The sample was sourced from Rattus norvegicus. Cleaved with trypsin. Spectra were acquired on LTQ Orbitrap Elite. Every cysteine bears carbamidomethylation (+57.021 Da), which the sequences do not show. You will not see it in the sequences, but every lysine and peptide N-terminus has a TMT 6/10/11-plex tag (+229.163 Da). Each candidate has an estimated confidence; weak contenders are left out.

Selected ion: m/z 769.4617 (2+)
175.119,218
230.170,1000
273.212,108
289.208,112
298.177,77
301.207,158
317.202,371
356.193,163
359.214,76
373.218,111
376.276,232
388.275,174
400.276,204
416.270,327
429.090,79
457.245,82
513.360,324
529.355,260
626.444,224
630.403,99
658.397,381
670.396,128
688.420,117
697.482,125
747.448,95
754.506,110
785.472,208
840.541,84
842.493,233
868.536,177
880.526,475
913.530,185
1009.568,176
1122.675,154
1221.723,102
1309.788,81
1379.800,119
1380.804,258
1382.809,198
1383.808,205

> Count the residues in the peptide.
Residues: 12.

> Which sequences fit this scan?
SVIEPLPVTPTR
Confidence in the match: 99%

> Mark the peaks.
y1	175.119
tag ion	230.170
a1	289.208
int(PVT)	298.177
b1	317.202
y3-NH3	356.193
y3	373.218
a2	388.275
b2	416.270
y4-NH3	457.245
b3	529.355
a4	630.403
b4	658.397
a6	840.541
b6	868.536
y8	880.526
y9	1009.568
y11	1221.723

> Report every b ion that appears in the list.
b1, b2, b3, b4 and b6.

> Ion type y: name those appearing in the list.
y1, y3, y8, y9 and y11.

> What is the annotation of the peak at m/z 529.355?
The ion at m/z 529.355 is b3, corresponding to the first 3 residues (SVI), charge 1+.